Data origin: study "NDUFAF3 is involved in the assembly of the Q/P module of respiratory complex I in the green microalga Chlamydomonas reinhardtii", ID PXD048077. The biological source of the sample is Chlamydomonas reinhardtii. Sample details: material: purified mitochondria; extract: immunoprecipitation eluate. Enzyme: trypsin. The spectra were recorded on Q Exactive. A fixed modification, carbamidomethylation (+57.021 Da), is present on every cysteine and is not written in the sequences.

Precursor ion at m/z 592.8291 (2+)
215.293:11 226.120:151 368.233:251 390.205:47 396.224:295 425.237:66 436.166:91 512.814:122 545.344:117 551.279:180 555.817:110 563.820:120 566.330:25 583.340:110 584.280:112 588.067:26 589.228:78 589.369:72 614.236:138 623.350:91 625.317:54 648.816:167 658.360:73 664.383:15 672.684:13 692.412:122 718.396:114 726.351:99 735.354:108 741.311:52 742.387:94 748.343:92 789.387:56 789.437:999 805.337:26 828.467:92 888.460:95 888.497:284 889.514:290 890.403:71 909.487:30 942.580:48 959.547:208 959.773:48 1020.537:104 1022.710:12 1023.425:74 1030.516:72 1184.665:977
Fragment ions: b3 226.120, b5 396.224, y6 718.396, y7 789.437, y8 888.497, y9 959.547, b11-H2O 1020.537
Sequences that fit:
- GPAAVAEELTVK | 90%
Modified residues: none | Theoretical neutral mass: 1183.6449 Da | Precursor mass error: -1.0 ppm | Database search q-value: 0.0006 | Organism: Chlamydomonas reinhardtii | Neutral mass: 1183.644 Da